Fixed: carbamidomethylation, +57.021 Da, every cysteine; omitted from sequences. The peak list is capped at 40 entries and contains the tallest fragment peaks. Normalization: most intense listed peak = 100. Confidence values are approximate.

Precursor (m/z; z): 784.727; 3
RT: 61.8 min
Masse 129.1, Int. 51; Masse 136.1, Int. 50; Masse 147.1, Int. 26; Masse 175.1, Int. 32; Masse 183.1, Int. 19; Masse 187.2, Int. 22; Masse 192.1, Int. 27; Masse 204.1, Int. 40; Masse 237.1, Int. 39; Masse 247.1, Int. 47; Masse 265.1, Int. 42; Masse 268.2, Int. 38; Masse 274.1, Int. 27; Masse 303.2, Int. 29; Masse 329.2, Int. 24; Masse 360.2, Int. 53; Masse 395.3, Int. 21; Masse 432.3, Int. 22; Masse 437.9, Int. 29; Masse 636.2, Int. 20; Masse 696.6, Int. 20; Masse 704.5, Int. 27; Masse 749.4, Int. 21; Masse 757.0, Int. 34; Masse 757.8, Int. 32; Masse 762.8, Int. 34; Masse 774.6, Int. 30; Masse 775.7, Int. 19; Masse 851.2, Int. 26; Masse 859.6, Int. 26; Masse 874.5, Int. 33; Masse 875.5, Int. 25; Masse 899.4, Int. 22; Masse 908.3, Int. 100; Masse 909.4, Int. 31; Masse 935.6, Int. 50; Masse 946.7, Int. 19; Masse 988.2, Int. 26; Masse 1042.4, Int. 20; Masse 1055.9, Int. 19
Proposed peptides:
* YTICPAVAHGLDHEIGSVEVGK (probable)
Modified residues: only the fixed ones
Source protein: Urease subunit alpha (ureC, A0QYE0)
Location: 417-438
Protein's organism: Mycolicibacterium smegmatis
Precursor neutral mass: 2351.159 Da
Residues the ladder does not order: Y1-T2, A6-V7, A8-V18
Peak labels: 129.1 (y(1)-H2O) | 136.1 (immonium Y) | 147.1 (y(1)) | 187.2 (y(2)-NH3) | 204.1 (y(2)) | 237.1 (a(2)) | 247.1 (b(2)-H2O) | 265.1 (b(2)) | 303.2 (y(3)) | 360.2 (b(3)-H2O) | 432.3 (y(4)) | 774.6 (y(15)^2+) | 859.6 (y(17)^2+) | 908.3 (y(18)^2+) | 988.2 (y(19)^2+)

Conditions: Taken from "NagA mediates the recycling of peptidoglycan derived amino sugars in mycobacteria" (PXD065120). Sample origin: Mycolicibacterium smegmatis. The sample: material: whole cells; medium: Middlebrook 7H9; time: mid-exponential phase (OD600 0.8); genotype: wild type. Protease for the digest: trypsin. MS instrument: Orbitrap Fusion. Fragments were measured at unit resolution, so match them within 0.5 m/z.